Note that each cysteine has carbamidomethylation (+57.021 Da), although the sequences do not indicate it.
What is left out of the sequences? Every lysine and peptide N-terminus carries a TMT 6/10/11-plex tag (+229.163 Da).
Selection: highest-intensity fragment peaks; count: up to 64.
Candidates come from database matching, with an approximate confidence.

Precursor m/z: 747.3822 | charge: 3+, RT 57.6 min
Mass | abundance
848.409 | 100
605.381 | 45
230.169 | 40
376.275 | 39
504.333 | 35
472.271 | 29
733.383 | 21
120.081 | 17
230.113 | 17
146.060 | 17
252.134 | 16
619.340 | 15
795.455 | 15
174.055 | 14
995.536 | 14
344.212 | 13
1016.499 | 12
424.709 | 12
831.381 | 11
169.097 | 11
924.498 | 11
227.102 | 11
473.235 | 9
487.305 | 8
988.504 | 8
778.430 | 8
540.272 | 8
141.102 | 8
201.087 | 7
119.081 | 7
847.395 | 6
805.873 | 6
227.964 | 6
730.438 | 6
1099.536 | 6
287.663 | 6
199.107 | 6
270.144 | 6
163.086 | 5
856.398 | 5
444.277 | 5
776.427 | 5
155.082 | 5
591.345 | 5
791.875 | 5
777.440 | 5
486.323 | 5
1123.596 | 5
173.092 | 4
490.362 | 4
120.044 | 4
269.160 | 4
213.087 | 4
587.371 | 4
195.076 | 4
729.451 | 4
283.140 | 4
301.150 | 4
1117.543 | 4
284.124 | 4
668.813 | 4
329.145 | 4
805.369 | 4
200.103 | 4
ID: NQFNDPATQAEW[Trp->Kynurenin]TQK
Confidence: 0.90
Other contenders: none close
Modifications: oxidation to kynurenine on W12 | Elemental formula: C92[13C]8H152N24[15N]2O32 | Calculated mass: 2239.1275 Da | Mass error: -1.2 ppm | Bond coverage: 13 of 14 | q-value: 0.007 | Neutral mass: 2239.125 Da | Order not shown by the fragments: P6-A7
Peak identities: 120.081 (immonium F); 141.102 (int PA-CO); 155.082 (int AT-H2O); 169.097 (int PA); 173.092 (int AT); 200.103 (int QA); 201.087 (int AE); 213.087 (int DP); 230.113 (int TQ); 230.169 (intact tag); 252.134 (int PAT-H2O); 270.144 (int PAT); 283.140 (int ATQ-H2O); 284.124 (int DPA); 301.150 (int ATQ); 329.145 (int QAE); 344.212 (b1+); 376.275 (y1+); 444.277 (a2+); 472.271 (b2+); 486.323 (y2-H2O+); 487.305 (y2-NH3+); 504.333 (y2+); 587.371 (y3-H2O+); 591.345 (a3+); 605.381 (y3+); 619.340 (b3+); 733.383 (b4+); 777.440 (y4-H2O+); 778.430 (y4-NH3+); 795.455 (y4+); 831.381 (b5-NH3+); 848.409 (b5+); 924.498 (y5+); 988.504 (a7+); 995.536 (y6+); 1016.499 (b7+); 1099.536 (b8-H2O+); 1117.543 (b8+); 1123.596 (y7+)

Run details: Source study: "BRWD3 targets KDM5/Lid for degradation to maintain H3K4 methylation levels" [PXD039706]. The biological source of the sample is Drosophila melanogaster. Experimental condition: material: embryos; time: 18-24 h after egg laying; extract: anti-HA immunoprecipitation; mixed conditions: BRWD3-HA IP and Oregon-R control IP, 3 replicates each. Proteins were cut into peptides with trypsin. Spectra were recorded on Orbitrap Fusion using HCD fragmentation.